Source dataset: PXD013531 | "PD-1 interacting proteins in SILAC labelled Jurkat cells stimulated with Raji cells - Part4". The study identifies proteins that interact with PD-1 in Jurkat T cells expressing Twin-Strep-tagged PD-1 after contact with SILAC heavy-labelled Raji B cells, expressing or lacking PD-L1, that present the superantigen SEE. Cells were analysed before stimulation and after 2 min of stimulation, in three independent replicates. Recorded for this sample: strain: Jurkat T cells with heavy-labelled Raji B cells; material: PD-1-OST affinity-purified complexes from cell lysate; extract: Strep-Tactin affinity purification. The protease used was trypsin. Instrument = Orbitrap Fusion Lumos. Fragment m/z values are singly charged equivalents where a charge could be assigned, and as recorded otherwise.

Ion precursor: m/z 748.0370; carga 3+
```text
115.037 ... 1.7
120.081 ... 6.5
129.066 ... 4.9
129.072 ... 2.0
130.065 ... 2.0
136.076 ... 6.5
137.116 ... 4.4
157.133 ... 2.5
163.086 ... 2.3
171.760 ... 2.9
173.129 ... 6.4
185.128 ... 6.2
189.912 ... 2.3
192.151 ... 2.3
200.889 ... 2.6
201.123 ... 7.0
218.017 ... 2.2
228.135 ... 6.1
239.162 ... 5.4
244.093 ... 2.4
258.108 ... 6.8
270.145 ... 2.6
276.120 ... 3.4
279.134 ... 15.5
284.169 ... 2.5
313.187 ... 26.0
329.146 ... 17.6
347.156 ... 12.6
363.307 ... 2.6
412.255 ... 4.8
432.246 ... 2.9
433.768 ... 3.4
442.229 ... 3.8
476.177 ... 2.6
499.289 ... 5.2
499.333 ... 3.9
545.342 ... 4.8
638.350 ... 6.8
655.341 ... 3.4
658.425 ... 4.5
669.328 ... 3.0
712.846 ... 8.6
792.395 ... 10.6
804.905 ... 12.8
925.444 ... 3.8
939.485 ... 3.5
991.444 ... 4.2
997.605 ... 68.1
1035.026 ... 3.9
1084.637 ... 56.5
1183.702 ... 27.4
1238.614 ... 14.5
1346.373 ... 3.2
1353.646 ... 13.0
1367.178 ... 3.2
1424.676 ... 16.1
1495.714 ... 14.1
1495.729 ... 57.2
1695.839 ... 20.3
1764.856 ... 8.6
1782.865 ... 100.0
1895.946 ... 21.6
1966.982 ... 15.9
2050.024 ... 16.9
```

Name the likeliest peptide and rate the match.
SSTAISSIAADGEFLHELEEK[Label:13C(6)15N(2)] (99%)

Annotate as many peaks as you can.
284.169 y(2), 655.341 y(5), 792.395 y(6), 1238.614 y(10), 1353.646 y(11), 1424.676 y(12), 712.846 y(12)²⁺, 1495.714 y(13), 804.905 y(14)²⁺, 1695.839 y(15), 1782.865 y(16), 1895.946 y(17), 1966.982 y(18), 276.120 b(3), 347.156 b(4), 137.116 y(1)-H2O, 1764.856 y(16)-H2O, 2050.024 y(19)-H2O, 258.108 b(3)-H2O, 329.146 b(4)-H2O, 442.229 b(5)-H2O, 157.133 AI-CO internal, 173.129 IS-CO internal, 185.128 AI internal, 201.123 IS internal, 244.093 ADG internal, 120.081 imm F

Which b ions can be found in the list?
b3 and b4.

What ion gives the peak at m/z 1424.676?
m/z 1424.676 is due to y(12), that is, the last 12 residues (ADGEFLHELEEK), charge 1+.